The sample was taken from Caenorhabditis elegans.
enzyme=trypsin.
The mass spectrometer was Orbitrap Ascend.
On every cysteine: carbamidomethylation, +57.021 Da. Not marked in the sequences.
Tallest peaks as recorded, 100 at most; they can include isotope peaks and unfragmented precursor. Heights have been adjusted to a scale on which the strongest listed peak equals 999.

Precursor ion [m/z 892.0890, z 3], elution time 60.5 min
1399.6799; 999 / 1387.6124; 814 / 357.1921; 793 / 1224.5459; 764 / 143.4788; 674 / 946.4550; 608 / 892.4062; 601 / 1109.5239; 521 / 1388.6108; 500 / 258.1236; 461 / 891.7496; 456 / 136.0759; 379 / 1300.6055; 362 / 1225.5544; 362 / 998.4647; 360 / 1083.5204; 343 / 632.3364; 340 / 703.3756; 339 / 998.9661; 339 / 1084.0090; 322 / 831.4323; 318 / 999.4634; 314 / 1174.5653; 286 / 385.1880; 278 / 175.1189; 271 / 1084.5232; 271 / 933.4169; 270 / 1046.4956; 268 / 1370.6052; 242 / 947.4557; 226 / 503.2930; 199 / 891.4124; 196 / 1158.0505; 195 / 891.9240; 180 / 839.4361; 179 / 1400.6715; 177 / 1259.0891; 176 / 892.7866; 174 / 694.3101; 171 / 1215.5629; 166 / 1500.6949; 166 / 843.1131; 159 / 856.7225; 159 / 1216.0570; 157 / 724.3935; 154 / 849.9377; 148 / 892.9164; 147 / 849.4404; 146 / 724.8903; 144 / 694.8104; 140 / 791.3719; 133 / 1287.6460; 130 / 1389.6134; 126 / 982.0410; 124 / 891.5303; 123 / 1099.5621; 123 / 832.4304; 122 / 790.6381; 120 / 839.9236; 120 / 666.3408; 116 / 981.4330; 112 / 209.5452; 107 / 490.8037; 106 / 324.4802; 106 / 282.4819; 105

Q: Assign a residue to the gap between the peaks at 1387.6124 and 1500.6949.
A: gap=113.0825; residue=leucine or isoleucine (L/I); residue mass=113.0841

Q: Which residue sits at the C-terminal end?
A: That is arginine (R).

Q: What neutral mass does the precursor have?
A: Neutral mass = 3 × (m/z − 1.00728) = 2673.245 Da.

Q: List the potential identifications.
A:
  VLCTECIGIGAIYDYDQAENTLR (very high, 99%)

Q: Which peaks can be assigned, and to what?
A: 1387.61 = y11 | 1224.55 = y10 | 946.46 = y8 | 1109.52 = y9 | 1388.61 = y11 isotope | 136.08 = imm(Y) | 1225.55 = y10 isotope | 632.34 = y5 | 703.38 = y6 | 831.43 = y7 | 1174.57 = b11 | 175.12 = y1 | 933.42 = b8 | 1046.50 = b9 | 947.46 = y8 isotope | 503.29 = y4 | 694.31 = y11^2+ | 1500.69 = y12 | 694.81 = y11^2+ isotope | 1287.65 = b12 | 1389.61 = y11 2nd isotope | 832.43 = y7 isotope

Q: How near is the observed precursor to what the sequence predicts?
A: We calculate m/z 892.0878, so the error is +1.4 ppm.

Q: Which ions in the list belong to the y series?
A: y1, y4, y5, y6, y7, y8, y9, y10, y11 and y12.

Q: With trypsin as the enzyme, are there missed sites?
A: Zero missed sites.

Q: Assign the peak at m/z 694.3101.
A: The ion y11^2+ accounts for m/z 694.3101: the last 11 residues (YDYDQAENTLR), charge 2+.